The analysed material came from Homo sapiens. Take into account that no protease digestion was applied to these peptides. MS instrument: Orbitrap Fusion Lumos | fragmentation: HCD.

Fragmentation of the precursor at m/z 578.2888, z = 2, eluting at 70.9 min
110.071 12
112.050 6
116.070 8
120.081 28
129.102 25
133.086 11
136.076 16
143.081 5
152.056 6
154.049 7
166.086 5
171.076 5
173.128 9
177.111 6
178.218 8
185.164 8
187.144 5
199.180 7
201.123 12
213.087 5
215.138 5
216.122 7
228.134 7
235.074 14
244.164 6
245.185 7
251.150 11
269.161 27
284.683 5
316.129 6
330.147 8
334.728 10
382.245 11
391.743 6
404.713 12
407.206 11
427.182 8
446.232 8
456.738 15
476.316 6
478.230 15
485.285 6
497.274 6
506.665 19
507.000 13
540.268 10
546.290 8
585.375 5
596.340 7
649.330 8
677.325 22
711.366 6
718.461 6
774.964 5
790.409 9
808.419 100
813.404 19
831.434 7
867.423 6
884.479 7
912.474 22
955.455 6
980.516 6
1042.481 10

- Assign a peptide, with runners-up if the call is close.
  ISM(ox)PDVDLHL (prob. 0.99)

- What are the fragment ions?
  imm H 110.071, a2 173.128, b2 201.123, y2-H2O 251.150, y2 269.161, b3-H2O 330.147, y3 382.245, y7^2 404.713, PDVD internal 427.182, y8-CH4SO^2 446.232, y8^2 478.230, y4 497.274, PDVDL internal 540.268, precursor-CH4SO^2 546.290, y5 596.340, PDVDLH internal 677.325, y6 711.366, y7-H2O 790.409, y7 808.419, y8 955.455, y9 1042.481

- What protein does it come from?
  Neuroblast differentiation-associated protein AHNAK (AHNAK, Q09666), residues 818 to 827.

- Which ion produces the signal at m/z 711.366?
  The signal at m/z 711.366 is annotated y6: the last 6 residues (DVDLHL), charge 1+.

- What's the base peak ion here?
  mz=808.419; ion=y7; description=the last 7 residues (PDVDLHL), charge 1+

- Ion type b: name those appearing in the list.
  b2.